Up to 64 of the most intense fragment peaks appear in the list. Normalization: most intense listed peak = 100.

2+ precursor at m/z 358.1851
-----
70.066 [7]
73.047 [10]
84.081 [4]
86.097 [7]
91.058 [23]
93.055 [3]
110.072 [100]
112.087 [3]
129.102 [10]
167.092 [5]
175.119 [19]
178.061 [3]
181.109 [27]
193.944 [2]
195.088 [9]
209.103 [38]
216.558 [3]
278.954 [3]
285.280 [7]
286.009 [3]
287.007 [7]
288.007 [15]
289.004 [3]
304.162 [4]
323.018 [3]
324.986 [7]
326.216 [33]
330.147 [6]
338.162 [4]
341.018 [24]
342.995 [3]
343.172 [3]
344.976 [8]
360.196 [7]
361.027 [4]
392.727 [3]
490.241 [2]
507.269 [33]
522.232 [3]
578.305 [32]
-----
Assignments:
  175.119 y1 +R
  360.196 y4 +GGA
  507.269 y5 +F
  578.305 y6 +A
  209.103 b2 +HA
  343.172 y4-NH3
  490.241 y5-NH3
  338.162 b3-H2O
  181.109 a2
  110.072 H immonium
  112.087 R-NH3 immonium
Candidate: HAFGGAR
Confidence in the match: 0.98
Close rivals: none
Modified residues: none
Molecular formula: C31H46N12O8
Calculated mass: 714.3562 Da
Matched intensity: 55%
Bond coverage: 4 of 6
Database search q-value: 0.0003
Protein: Transcriptional regulator (HTH-type) (FRAAL0027, Q0RUM9)
Position in protein: 174-180
Observed mass: 714.356 Da
Order not fixed by the main ion series: G4-A6

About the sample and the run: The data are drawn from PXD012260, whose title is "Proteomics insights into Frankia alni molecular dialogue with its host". Organism: Frankia alni ACN14a. The sample: strain: ACN14a. Digest: trypsin. The instrument in this experiment was Q Exactive.